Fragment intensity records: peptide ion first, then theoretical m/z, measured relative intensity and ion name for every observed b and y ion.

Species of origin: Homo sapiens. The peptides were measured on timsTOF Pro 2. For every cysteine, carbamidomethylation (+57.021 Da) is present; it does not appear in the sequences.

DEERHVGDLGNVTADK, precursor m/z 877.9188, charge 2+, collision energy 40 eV
mz[333.177] = 29 y3
mz[434.225] = 100 y4
mz[530.221] = 30 b4
mz[647.336] = 50 y6
mz[817.441] = 39 y8
mz[932.468] = 29 y9
mz[938.396] = 32 b8
mz[1422.661] = 47 b13

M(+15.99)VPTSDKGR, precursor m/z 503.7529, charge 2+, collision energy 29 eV
mz[247.111] = 31 b2
mz[360.235] = 41 y3
mz[562.294] = 39 y5
mz[663.342] = 46 y6
mz[760.395] = 100 y7

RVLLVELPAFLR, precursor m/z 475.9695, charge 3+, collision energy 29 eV
mz[369.261] = 92 b3
mz[435.271] = 100 y3
mz[482.345] = 71 b4
mz[506.309] = 72 y4
mz[581.413] = 90 b5
mz[603.361] = 87 y5
mz[710.456] = 57 b6
mz[716.445] = 92 y6
mz[823.540] = 58 b7
mz[845.488] = 54 y7
mz[944.556] = 66 y8